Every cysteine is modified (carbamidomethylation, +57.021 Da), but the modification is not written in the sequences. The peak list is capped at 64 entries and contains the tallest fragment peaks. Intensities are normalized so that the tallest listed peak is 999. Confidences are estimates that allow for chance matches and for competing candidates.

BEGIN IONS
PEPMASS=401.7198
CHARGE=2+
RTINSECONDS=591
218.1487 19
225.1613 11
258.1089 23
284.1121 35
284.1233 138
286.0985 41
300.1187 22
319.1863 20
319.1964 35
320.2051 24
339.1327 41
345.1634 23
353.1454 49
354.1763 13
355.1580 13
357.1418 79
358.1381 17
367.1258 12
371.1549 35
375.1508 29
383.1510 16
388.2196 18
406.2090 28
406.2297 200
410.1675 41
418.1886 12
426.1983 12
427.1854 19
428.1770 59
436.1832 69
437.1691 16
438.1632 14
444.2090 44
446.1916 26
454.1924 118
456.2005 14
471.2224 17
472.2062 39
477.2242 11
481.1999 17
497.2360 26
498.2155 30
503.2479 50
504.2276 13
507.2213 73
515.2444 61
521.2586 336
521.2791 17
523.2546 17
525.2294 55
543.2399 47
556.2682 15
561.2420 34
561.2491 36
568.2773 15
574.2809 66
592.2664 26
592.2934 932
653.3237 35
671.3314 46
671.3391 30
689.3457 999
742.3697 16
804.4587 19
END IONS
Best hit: LPADSTAK
Probability correct: 99%
PTMs: none
Molecular formula: C34H59N9O13
Intensity explained: 67%
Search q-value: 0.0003
Order not shown by the fragments: A7-K8
Interpreted peaks: {"y(2)": 218.1487, "internal PAD": 284.1233, "y(3)": 319.1964, "internal PADS": 371.1549, "internal ADST": 375.1508, "y(4)-H2O": 388.2196, "y(4)": 406.2297, "internal PADST": 472.2062, "y(5)-H2O": 503.2479, "y(5)-NH3": 504.2276, "y(5)": 521.2586, "internal PADSTA": 543.2399, "y(6)-H2O": 574.2809, "y(6)": 592.2934, "y(7)-H2O": 671.3391, "y(7)": 689.3457}

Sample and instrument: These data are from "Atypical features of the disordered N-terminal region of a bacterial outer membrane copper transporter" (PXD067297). Sample origin: Caulobacter vibrioides NA1000. Experimental condition: strain: NA1000; medium: PYE. The sample was digested using trypsin. Data acquired on timsTOF Pro.